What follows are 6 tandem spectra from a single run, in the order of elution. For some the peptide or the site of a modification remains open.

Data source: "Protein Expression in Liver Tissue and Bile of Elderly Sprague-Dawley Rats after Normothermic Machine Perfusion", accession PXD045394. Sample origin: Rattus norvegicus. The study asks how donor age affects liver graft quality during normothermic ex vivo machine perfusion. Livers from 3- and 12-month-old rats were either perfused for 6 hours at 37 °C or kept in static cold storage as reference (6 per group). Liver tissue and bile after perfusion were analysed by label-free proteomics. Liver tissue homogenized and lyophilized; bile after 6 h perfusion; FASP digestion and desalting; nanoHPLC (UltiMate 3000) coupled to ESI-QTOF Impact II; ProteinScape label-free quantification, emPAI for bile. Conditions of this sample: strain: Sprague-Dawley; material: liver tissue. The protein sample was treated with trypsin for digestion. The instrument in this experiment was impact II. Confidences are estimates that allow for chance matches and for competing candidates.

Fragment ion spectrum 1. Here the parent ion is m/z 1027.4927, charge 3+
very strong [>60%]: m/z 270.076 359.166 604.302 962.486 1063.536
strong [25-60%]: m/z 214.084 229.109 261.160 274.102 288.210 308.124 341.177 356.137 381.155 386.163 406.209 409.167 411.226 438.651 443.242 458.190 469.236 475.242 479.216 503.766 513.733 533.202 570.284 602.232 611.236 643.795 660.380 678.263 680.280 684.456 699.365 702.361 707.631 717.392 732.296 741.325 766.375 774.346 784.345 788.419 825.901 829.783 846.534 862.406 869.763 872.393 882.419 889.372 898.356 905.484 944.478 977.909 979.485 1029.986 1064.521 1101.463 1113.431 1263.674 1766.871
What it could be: {"SSVDSSTAENHSLSGSLTGSLTGSTLSSASPR": "60%"}
Annotation: y6 604.302, y7 717.392, y9 905.484, y10 962.486, y11 1063.536, y13 1263.674, y7-H2O 699.365, y10-H2O 944.478, y15-H2O^2 702.361, b5-H2O 458.190, b18-NH3^2 872.393, int ENH 381.155

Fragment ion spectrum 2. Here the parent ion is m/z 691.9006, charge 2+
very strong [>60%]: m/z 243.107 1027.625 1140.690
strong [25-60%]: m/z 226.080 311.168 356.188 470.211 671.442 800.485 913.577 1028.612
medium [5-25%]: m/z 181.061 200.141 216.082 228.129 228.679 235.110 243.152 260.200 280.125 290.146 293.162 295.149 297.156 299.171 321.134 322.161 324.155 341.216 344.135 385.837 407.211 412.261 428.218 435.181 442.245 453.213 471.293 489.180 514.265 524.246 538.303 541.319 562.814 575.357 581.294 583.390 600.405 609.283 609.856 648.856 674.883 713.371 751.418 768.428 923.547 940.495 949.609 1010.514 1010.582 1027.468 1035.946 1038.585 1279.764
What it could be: {"NQLNLEANILLK": "99%"}
Explained intensity: 50% | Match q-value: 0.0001 | From protein: 2-Hydroxyacid oxidase 2 (Hao2, Q07523) | Order not fixed by the main ion series: N1-Q2, N8-I9, L11-K12
Annotation: y2 260.200, y5 600.405, y6 671.442, y7 800.485, y8 913.577, y9 1027.625, y10 1140.690, b2 243.107, b3 356.188, b9 1010.514, y5-NH3 583.390, y9-NH3 1010.582, b2-NH3 226.080, b4-NH3 453.213, int ANI 299.171, int LNL 341.216

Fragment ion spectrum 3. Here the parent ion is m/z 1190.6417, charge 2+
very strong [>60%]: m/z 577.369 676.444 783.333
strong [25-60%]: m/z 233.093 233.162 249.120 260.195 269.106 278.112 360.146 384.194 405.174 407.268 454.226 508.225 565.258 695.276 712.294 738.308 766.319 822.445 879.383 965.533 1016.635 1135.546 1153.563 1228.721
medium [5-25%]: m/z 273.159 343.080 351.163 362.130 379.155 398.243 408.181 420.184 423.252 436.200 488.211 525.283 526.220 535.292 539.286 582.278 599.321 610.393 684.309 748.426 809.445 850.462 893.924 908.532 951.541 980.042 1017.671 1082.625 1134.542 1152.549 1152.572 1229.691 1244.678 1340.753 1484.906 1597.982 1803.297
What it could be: {"YNTFGEALKQPDGIAVVGIFLK": "99%"}
Explained intensity: 51% | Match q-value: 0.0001 | From protein: Carbonic anhydrase 3 (Ca3, P14141) | Order not fixed by the main ion series: Y1-N2, G5-E6, K9-Q10, P11-D12, G13-V16, G18-I19, L21-K22
Annotation: y2 260.195, y3 407.268, y5 577.369, y6 676.444, y10 1016.635, y12 1228.721, y14 1484.906, y15 1597.982, b2 278.112, b3 379.155, b4 526.220, b6 712.294, b7 783.333, b10 1152.572, b3-NH3 362.130, b4-H2O 508.225, b6-NH3 695.276, b7-NH3 766.319, b8-NH3 879.383, b10-H2O 1134.542, b10-NH3 1135.546, a3 351.163, int FGEA 405.174, int NTFG 420.184, int PDGIA 454.226

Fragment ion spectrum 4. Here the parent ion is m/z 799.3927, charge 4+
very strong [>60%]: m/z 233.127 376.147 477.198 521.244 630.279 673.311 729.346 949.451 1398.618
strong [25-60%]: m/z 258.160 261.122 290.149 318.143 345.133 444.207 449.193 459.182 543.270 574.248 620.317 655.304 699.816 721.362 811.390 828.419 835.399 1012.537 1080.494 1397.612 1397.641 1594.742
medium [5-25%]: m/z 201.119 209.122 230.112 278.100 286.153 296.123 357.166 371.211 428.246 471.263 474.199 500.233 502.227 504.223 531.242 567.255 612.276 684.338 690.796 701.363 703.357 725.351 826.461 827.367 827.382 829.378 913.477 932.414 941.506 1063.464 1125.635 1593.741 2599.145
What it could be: {"WVDTQVVLALPYDTPVPGYMNNTVNTMR": "99%"}
Explained intensity: 64% | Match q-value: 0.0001 | From protein: Glycogen phosphorylase, liver form (Pygl, P09811) | Order not fixed by the main ion series: W1-V2, D3-T4, P11-T14, P15-V16, P17-Y19, N25-R28
Annotation: y4 521.244, y4^2 261.122, y5 620.317, y6 721.362, y7 835.399, y8 949.451, y9 1080.494, y12 1397.641, y14 1593.741, b2 286.153, b4 502.227, b5 630.279, b6 729.346, b7 828.419, b8 941.506, b9 1012.537, b10 1125.635, y4-NH3 504.223, y6-H2O 703.357, y8-NH3 932.414, y9-NH3 1063.464, y12-NH3^2 690.796, b5-H2O 612.276, b7-NH3 811.390, a2 258.160, int TQ 230.112, int PGY 318.143, int PYD 376.147, int TQVV 428.246, int VDTQ 444.207, int PYDT 477.198, int PYDTP 574.248, int PYDTPV 673.311

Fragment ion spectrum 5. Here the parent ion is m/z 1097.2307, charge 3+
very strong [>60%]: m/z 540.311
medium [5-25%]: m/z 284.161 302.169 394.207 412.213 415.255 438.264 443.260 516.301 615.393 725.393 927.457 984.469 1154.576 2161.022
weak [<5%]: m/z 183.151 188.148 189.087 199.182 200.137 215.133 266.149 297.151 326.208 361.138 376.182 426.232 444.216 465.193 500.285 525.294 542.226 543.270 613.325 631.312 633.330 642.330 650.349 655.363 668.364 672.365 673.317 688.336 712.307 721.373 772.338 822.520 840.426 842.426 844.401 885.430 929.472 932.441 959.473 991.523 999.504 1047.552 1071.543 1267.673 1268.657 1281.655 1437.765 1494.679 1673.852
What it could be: {"STLITDGSSPINLFSTAFGLLGLGSDGQPPAQK": "90%"}
Explained intensity: 64% | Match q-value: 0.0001 | From protein: Major vault protein (Mvp, Q62667) | Order not fixed by the main ion series: S1-T2, D6-P10, I11-F18, G19-L20, G22-L23, P30-K33
Annotation: y4 443.260, y5 540.311, y6 668.364, y7 725.393, y8 840.426, y9 927.457, y10 984.469, y12 1154.576, y13 1267.673, y15 1437.765, b2 189.087, b3 302.169, b4 415.255, b5 516.301, b10 959.473, y4-NH3 426.232, b3-H2O 284.161, b6-H2O 613.325, b9-H2O 844.401, b13-H2O 1281.655, int PPA 266.149, int QPPA 394.207, int PINLFS 672.365

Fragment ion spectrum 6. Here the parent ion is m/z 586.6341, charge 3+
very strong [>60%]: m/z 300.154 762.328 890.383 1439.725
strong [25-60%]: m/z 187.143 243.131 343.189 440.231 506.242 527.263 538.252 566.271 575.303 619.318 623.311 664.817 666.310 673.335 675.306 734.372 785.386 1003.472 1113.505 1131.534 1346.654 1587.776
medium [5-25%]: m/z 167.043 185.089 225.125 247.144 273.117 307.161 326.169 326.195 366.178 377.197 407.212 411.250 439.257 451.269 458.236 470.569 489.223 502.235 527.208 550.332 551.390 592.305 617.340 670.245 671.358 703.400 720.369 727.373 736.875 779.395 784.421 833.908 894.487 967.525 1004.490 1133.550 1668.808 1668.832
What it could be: {"GIELTLQIQSHMTMR": "99%"}
Explained intensity: 39% | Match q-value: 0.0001 | From protein: Serine hydroxymethyltransferase (Shmt1, Q6TXG7) | Order not fixed by the main ion series: G1-I2, T5-L6, T13-R15
Annotation: y3 407.212, y4 538.252, y5 675.306, y6 762.328, y7 890.383, y8 1003.472, y8^2 502.235, y9 1131.534, y9^2 566.271, y11^2 673.335, y13 1587.776, b3 300.154, y9-H2O 1113.505, y11-NH3^2 664.817, y13-H2O^2 785.386